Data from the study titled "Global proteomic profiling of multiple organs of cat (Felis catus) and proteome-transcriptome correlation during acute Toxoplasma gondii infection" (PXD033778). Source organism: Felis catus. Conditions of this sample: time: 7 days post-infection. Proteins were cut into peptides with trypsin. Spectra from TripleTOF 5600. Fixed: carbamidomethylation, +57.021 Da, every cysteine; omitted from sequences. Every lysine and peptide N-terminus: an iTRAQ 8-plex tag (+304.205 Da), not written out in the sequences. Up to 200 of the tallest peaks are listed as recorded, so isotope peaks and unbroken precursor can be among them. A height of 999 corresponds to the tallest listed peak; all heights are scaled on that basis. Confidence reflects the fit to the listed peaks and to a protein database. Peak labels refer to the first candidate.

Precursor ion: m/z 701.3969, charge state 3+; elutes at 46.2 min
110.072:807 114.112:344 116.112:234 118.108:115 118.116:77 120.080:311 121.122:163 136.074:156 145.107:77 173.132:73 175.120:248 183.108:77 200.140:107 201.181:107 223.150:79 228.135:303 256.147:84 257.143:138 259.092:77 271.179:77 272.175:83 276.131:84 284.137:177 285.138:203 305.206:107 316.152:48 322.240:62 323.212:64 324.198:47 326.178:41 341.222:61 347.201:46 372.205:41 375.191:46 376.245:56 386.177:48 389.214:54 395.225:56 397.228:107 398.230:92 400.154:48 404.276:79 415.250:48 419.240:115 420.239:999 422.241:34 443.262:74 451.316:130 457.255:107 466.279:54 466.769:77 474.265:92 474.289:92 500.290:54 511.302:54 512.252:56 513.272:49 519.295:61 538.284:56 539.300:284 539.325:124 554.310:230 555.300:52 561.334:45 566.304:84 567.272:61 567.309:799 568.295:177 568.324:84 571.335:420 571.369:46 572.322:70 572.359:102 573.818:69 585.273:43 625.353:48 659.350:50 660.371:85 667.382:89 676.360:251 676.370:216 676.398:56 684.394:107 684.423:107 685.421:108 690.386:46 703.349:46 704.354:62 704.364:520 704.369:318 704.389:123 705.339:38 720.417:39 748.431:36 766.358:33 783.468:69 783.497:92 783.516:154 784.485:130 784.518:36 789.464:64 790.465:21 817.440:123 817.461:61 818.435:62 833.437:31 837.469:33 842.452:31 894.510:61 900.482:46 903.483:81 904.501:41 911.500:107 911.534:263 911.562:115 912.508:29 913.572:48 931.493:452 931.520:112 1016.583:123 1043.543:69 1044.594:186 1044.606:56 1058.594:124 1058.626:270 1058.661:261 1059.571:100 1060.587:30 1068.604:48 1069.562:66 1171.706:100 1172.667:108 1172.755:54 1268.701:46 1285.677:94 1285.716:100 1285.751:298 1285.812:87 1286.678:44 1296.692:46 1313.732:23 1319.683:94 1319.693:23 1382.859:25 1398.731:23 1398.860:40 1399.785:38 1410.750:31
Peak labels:
110.072 immonium H
114.112 reporter
116.112 reporter
118.108 reporter
118.116 reporter
121.122 reporter
175.120 y1
200.140 IN-28 internal
228.135 IN internal
257.143 FH-28 internal
271.179 y2-17
285.138 FH internal
341.222 INL internal
397.228 LPW internal
420.239 b1
457.255 y3-17
474.289 y3
539.325 a2
554.310 y4-17
567.309 b2
571.335 y4
660.371 b8^2+
667.382 y5-17
676.370 a3
684.423 y5
704.369 b3
783.497 y6
789.464 a4
790.465 a4 iso1
817.461 b4
894.510 y7-17
911.534 y7
931.493 b5
1016.583 a6
1044.594 b6
1058.626 y8
1171.706 y9
1268.701 y10-17
1285.751 y10
1319.683 b8
1398.860 y11
Best candidate: DFHINLFQVLPWLR
How sure: 99%
Molecular formula: C95[13C]7H152N25[15N]O22
Precursor mass error: -4.3 ppm
Cleavages seen: 12 of 13
Source protein: Complement factor B (CFB, A0ABI7YSR0)
Residues: 743-756
Species: Felis catus
Observed mass: 2101.169 Da
Residues whose order the peaks leave open: W12-L13